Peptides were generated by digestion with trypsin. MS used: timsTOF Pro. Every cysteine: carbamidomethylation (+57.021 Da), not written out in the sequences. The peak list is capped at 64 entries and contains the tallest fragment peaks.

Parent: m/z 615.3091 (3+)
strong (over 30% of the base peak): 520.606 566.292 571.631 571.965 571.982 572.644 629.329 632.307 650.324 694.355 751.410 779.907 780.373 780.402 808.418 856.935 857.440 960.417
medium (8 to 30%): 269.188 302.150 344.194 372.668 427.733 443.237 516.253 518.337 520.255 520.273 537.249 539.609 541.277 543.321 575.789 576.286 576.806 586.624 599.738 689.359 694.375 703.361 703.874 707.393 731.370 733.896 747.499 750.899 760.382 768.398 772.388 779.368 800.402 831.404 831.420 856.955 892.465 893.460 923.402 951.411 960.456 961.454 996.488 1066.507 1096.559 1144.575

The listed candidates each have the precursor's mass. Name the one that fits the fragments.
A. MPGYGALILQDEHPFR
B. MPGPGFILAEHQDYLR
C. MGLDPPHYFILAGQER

B
The number of matched b and y ions is 3 for A, 12 for B and 3 for C.

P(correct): 0.99
Peak assignments:
- 302.15: int(PGF)
- 516.25: y8^2
- 520.27: y13^3
- 566.29: y4
- 571.63: y15^3
- 571.97: y15^3+i
- 575.79: b11^2
- 629.33: y10^2
- 694.36: y5
- 731.37: y12^2
- 779.91: y13^2
- 780.40: y13^2+i
- 808.42: y14^2
- 831.40: y6
- 856.94: y15^2
- 857.44: y15^2+i
- 960.46: y7
- 1144.58: y9